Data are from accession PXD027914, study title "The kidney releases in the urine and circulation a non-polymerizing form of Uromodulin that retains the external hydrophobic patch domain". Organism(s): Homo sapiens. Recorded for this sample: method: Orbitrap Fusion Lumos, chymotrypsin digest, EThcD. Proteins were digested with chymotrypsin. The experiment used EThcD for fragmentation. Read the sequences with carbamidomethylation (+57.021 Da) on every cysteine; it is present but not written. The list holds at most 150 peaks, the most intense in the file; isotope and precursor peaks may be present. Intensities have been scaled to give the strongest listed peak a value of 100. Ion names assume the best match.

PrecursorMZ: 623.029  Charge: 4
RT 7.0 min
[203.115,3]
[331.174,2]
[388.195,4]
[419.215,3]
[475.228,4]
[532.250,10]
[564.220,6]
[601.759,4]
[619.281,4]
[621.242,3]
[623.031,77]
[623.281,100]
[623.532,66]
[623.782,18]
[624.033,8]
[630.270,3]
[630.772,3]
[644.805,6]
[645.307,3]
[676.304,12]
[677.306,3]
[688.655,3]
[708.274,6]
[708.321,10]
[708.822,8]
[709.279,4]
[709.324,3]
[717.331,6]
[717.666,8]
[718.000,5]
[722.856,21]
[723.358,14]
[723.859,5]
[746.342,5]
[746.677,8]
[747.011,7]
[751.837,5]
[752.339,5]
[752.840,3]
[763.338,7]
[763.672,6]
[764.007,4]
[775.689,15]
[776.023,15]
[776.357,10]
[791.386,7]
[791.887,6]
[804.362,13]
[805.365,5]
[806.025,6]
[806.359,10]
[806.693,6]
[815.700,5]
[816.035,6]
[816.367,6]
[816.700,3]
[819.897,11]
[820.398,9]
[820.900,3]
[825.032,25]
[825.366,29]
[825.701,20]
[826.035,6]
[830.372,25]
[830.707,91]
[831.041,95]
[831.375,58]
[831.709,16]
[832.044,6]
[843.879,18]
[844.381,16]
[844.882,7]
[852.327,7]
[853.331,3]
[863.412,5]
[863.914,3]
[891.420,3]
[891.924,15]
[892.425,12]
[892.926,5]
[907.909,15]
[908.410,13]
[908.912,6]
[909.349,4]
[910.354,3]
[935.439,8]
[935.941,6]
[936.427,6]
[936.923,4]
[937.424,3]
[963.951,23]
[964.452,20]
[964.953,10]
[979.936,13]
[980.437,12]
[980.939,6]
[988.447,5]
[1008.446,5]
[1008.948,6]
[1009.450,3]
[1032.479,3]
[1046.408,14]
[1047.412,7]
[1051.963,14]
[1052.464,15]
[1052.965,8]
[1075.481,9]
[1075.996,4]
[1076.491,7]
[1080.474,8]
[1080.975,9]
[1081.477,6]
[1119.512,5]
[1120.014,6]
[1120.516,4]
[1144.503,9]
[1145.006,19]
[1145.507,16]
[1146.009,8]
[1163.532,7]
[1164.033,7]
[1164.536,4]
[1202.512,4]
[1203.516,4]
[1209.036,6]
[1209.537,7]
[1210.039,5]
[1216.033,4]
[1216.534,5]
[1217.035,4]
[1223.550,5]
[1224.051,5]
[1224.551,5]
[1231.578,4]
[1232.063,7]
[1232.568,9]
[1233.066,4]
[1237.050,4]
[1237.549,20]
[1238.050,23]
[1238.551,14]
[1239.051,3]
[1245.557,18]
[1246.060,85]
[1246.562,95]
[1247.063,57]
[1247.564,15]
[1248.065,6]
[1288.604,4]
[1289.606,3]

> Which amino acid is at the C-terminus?
Tyrosine, i.e. Y.

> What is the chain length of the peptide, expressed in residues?
The peptide has 26 residues.

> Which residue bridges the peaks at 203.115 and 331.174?
The spacing of 128.059 matches glutamine (Q), whose residue mass is 128.059.

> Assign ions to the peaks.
{"203.115": "c2", "331.174": "c3", "388.195": "c4", "475.228": "c5", "532.250": "c6", "564.220": "z5", "601.759": "z12^2+", "619.281": "c7", "621.242": "z6", "623.031": "p^4+", "623.281": "p^4+ 13C", "623.532": "p^4+ 13C2", "623.782": "p^4+ 13C3", "630.270": "z13^2+", "630.772": "z13^2+ 13C", "644.805": "c14^2+", "645.307": "c14^2+ 13C", "676.304": "c8", "677.306": "c8 13C", "708.274": "z7", "708.321": "z14^2+", "708.822": "z14^2+ 13C", "709.279": "z7+H", "709.324": "z14^2+ 13C2", "722.856": "c15^2+", "723.358": "c15^2+ 13C", "723.859": "c15^2+ 13C2", "746.677": "c24^3+", "747.011": "c24^3+ 13C", "751.837": "z15^2+", "752.339": "z15^2+ 13C", "752.840": "z15^2+ 13C2", "763.338": "z24^3+", "763.672": "z24^3+ 13C", "764.007": "z24^3+ 13C2", "775.689": "c25^3+", "776.023": "c25^3+ 13C", "776.357": "c25^3+ 13C2", "791.386": "c16^2+", "791.887": "c16^2+ 13C", "804.362": "c9", "805.365": "c9 13C", "806.025": "z25^3+", "806.359": "z25^3+ 13C", "806.693": "z25^3+ 13C2", "830.372": "p^3+", "843.879": "z17^2+", "844.381": "z17^2+ 13C", "844.882": "z17^2+ 13C2", "852.327": "z9", "853.331": "z9+H", "863.412": "c18^2+", "863.914": "c18^2+ 13C", "891.924": "c19^2+", "892.425": "c19^2+ 13C", "892.926": "c19^2+ 13C2", "907.909": "z18^2+", "908.410": "z18^2+ 13C", "908.912": "z18^2+ 13C2", "909.349": "z10", "910.354": "z10+H", "935.439": "c20^2+", "935.941": "c20^2+ 13C", "936.427": "z19^2+", "936.923": "z19^2+ 13C", "937.424": "z19^2+ 13C2", "963.951": "c21^2+", "964.452": "c21^2+ 13C", "964.953": "c21^2+ 13C2", "979.936": "z20^2+", "980.437": "z20^2+ 13C", "980.939": "z20^2+ 13C2", "988.447": "c11", "1008.446": "z21^2+", "1008.948": "z21^2+ 13C", "1009.450": "z21^2+ 13C2", "1032.479": "c22^2+", "1046.408": "z11", "1047.412": "z11+H", "1051.963": "z22^2+", "1052.464": "z22^2+ 13C", "1052.965": "z22^2+ 13C2", "1075.481": "c12", "1075.996": "c23^2+", "1076.491": "c23^2+ 13C", "1080.474": "z23^2+", "1080.975": "z23^2+ 13C", "1081.477": "z23^2+ 13C2", "1119.512": "c24^2+", "1120.014": "c24^2+ 13C", "1120.516": "c24^2+ 13C2", "1144.503": "z24^2+", "1145.006": "z24^2+ 13C", "1145.507": "z24^2+ 13C2", "1146.009": "z24^2+ 13C3", "1202.512": "z12", "1203.516": "z12+H", "1288.604": "c14", "1289.606": "c14 13C"}

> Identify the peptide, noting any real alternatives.
GQQGSGSGQSPSRGRHGSGSGHSSSY [near certain, 99%]

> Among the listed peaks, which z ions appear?
z5, z6, z7, z9, z10, z11, z12, z13, z14, z15, z17, z18, z19, z20, z21, z22, z23, z24 and z25.

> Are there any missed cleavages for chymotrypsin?
None.

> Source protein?
Hornerin (HRNR, Q86YZ3), residues 1820 to 1845.

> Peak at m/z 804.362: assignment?
m/z 804.362 is due to c9, that is, the first 9 residues (GQQGSGSGQ), charge 1+.